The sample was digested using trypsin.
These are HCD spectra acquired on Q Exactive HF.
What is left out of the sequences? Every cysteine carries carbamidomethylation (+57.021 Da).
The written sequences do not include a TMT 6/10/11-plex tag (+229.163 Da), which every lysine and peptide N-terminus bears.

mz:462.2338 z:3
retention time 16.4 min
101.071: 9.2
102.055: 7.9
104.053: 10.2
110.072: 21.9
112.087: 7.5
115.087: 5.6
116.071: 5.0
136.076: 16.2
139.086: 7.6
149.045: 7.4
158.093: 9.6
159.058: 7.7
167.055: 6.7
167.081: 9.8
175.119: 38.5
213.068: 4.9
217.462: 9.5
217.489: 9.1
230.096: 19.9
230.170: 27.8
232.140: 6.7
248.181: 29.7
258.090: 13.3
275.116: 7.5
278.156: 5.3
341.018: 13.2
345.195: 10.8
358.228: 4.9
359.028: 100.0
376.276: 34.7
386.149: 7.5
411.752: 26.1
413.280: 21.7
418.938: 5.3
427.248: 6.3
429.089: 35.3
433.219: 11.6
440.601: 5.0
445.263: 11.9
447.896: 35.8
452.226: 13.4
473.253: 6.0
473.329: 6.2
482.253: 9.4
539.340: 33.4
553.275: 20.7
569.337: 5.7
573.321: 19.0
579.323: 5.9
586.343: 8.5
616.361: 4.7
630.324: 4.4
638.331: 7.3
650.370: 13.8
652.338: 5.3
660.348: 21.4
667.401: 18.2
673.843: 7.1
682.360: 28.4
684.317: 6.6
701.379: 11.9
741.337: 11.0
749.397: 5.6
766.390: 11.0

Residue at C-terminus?
That is arginine (R).

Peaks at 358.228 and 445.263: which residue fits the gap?
That is a gap of 87.035, so it matches serine (S) (residue mass 87.032).

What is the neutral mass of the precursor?
1383.680 Da, obtained as 3 × (m/z − 1.00728).

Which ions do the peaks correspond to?
- immonium Q, 101.07
- immonium M, 104.05
- immonium R-NH3, 112.09
- immonium Y, 136.08
- y1-NH3, 158.09
- y1, 175.12
- whole tag, 230.17
- y2, 232.14
- b2, 358.23
- b3-H2O, 427.25
- b3, 445.26
- y4, 452.23
- y5, 553.28
- b4, 573.32
- y6, 684.32
- b6, 701.38
- y7, 741.34

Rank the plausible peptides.
GASQAGMTGYGR
Match confidence: confident
Next best: none

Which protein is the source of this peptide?
Transgelin (Tagln, P31232), residues 184 to 195.

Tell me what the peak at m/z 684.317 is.
At m/z 684.317 the ion is y6, which denotes the last 6 residues (MTGYGR), charge 1+.